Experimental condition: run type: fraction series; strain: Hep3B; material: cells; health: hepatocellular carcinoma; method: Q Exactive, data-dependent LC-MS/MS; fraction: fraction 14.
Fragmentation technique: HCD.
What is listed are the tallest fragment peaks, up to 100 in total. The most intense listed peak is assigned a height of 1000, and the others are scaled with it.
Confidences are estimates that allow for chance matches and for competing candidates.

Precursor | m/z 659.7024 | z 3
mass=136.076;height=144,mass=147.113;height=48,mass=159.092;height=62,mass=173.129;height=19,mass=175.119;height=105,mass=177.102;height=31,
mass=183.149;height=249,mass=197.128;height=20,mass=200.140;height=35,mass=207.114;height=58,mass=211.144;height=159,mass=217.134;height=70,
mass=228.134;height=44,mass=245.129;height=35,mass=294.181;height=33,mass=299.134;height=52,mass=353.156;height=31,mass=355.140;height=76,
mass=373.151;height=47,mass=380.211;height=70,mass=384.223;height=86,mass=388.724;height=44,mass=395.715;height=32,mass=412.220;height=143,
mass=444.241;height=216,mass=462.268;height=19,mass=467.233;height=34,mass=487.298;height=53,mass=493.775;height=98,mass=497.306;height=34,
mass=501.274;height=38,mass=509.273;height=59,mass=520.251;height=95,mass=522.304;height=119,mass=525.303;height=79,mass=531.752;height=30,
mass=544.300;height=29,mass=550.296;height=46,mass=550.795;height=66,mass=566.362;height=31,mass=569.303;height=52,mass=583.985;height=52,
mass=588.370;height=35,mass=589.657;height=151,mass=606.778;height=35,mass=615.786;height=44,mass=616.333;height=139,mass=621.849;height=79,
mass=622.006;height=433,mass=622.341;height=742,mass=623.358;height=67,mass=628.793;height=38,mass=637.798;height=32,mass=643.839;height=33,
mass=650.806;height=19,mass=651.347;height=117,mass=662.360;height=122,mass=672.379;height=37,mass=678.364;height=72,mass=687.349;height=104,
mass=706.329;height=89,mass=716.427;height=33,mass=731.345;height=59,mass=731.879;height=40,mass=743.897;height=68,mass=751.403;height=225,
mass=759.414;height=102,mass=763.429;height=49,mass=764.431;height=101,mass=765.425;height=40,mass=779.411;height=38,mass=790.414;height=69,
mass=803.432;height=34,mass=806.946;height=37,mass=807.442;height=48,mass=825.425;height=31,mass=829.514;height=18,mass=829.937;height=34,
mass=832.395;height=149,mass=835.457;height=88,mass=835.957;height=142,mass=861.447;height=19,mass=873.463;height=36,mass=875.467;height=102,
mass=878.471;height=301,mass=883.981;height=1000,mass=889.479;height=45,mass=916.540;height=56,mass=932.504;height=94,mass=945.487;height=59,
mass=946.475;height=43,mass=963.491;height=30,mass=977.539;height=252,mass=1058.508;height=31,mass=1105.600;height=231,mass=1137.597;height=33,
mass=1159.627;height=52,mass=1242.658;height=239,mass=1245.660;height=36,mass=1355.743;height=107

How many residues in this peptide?
Number of residues: 18.

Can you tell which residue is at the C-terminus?
The residue is arginine (R).

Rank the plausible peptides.
IPPGSGIIHQVNLEYLAR
ID confidence: 99%

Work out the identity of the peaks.
175.119 → y1
522.304 → y4
651.347 → y5
764.431 → y6
878.471 → y7
977.539 → y8
1105.600 → y9
1242.658 → y10
1355.743 → y11
763.429 → y13²⁺
806.946 → y14²⁺
835.457 → y15²⁺
883.981 → y16²⁺
589.657 → y16³⁺
932.504 → y17²⁺
622.006 → y17³⁺
211.144 → b2
509.273 → b6
861.447 → y7-NH3
544.300 → y9-H2O²⁺
875.467 → y16-NH3²⁺
183.149 → a2
299.134 → internal PGSG
412.220 → internal PGSGI
525.303 → internal PGSGII
136.076 → immonium Y
622.341 → y17³⁺+i
807.442 → y14²⁺+i
835.957 → y15²⁺+i